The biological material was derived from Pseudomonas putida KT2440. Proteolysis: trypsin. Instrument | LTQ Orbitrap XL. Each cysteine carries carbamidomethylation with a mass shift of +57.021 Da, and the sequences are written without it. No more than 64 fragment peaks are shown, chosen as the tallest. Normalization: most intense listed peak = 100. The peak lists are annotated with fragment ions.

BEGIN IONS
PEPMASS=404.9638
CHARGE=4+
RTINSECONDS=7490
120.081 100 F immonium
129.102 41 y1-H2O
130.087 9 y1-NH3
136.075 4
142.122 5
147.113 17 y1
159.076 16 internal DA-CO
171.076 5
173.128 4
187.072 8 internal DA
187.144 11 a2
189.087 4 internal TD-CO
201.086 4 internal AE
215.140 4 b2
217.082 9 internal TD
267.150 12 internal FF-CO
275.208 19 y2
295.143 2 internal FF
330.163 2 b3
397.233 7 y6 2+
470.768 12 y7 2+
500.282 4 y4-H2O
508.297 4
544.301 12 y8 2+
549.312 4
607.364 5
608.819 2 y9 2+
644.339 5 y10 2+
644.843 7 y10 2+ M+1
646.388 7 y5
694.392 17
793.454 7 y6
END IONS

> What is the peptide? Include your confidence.
1. LTDAEFFFKQDKK [very high]

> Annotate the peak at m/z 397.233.
At m/z 397.233: y6 2+, corresponding to the last 6 residues (FKQDKK), charge 2+.